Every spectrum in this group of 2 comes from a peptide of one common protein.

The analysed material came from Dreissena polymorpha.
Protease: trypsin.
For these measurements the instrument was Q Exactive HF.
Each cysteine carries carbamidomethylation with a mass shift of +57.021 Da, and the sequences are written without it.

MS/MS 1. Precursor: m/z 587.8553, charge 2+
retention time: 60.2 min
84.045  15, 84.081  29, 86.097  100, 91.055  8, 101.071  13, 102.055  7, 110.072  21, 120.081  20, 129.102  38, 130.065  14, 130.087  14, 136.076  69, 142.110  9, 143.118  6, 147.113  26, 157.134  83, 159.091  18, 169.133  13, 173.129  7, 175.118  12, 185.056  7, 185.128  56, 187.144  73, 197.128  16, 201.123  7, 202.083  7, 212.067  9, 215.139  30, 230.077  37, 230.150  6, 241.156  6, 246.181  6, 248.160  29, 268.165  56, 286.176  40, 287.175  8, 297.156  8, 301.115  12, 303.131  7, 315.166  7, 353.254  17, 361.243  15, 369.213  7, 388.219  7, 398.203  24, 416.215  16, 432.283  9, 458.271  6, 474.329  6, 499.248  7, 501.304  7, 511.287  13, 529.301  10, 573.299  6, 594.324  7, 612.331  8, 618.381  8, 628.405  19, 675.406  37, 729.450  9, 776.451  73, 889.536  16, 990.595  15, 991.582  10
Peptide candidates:
#1 ALTITGGSLITK, probability 0.99
Marked peaks: 86.10 = imm. L/I; 157.13 = a2; 187.14 = internal LT-CO; 776.45 = y8; 185.13 = b2; 268.17 = b3-H2O; 286.18 = b3; 129.10 = y1-H2O; 675.41 = y7; 215.14 = internal LT; 84.08 = imm. K-NH3; 248.16 = y2; 147.11 = y1; 197.13 = internal LT-H2O; 889.54 = y9; 361.24 = y3; 130.09 = y1-NH3; 618.38 = y6; 173.13 = internal SL-CO; 315.17 = internal GGSL; 201.12 = internal SL; 202.08 = internal GGS; 303.13 = internal TGGS; 474.33 = y4; 230.15 = y2-H2O

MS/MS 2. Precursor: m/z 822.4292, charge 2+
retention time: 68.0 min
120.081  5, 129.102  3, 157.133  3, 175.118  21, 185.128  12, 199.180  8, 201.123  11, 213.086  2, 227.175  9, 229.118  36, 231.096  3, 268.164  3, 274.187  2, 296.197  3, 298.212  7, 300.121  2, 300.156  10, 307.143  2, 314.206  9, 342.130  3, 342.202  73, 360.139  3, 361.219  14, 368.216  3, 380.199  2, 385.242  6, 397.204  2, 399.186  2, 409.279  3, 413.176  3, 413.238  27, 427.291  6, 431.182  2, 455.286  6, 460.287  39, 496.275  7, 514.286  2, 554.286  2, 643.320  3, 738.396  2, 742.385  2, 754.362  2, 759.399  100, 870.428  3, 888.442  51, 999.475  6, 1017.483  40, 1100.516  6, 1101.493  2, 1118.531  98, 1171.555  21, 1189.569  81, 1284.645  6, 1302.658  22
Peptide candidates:
#1 LDILATEEPSDVSVR, probability 0.99
Marked peaks: 759.40 = y7; 1118.53 = y10; 1189.57 = y11; 342.20 = b3; 888.44 = y8; 1017.48 = y9; 460.29 = y4; 229.12 = b2; 413.24 = internal DILA; 1302.66 = y12; 1171.56 = y11-H2O; 175.12 = y1; 361.22 = y3; 185.13 = internal LA; 201.12 = a2; 314.21 = a3; 227.18 = internal IL; 199.18 = internal IL-CO; 298.21 = internal ILA; 1284.65 = y12-H2O; 427.29 = a4; 455.29 = b4; 999.48 = y9-H2O; 1100.52 = y10-H2O; 870.43 = y8-H2O; 231.10 = internal TE; 157.13 = internal LA-CO; 360.14 = internal TEE; 643.32 = y12-NH3²⁺; 342.13 = internal TEE-H2O; 213.09 = internal TE-H2O; 738.40 = b7-H2O; 399.19 = internal PSDV; 274.19 = y2; 380.20 = y7²⁺; 300.12 = internal PSD

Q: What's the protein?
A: Alpha-macroglobulin receptor-binding domain-containing protein (DPMN_178359, A0A9D4EEW2).

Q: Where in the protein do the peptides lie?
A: LDILATEEPSDVSVR (168-182), ALTITGGSLITK (208-219).

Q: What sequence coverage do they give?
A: 7%, that is 27 of 378 residues.